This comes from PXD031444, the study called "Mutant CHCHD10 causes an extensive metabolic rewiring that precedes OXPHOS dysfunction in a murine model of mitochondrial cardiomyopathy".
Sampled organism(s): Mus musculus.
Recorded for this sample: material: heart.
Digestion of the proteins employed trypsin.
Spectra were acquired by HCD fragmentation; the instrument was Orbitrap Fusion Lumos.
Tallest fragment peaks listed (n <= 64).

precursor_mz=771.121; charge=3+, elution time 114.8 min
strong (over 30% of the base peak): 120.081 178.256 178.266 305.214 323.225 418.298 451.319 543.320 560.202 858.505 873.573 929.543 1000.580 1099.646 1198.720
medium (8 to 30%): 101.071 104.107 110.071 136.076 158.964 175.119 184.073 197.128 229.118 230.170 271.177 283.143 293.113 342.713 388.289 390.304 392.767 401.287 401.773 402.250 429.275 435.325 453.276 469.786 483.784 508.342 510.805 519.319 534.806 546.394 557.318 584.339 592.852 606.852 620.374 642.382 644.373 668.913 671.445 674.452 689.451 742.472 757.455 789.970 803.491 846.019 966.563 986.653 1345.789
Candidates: {"LK[TMTpro]QEYFVVAATLQDIIR": "very high"}
Modified residues: a TMTpro tag on K2
Explained intensity: 45%
Bonds covered: 13 of 16
Observed mass: 2310.341 Da
Residues the ladder does not order: L1-K2, Q13-D14
Fragment assignments: 1000.58 y9 | 1099.65 y10 | 929.54 y8 | 1198.72 y11 | 858.51 y7 | 120.08 imm F | 305.21 cleaved tag | 401.29 y3 | 136.08 imm Y | 175.12 y1 | 1345.79 y12 | 644.37 y5 | 546.39 b2 | 674.45 b3 | 557.32 b6(2+) | 483.78 b5(2+) | 757.46 y6 | 402.25 b4(2+) | 101.07 imm Q | 803.49 b4 | 606.85 b7(2+) | 229.12 int(DI) | 966.56 b5 | 293.11 int(EY) | 271.18 y2-17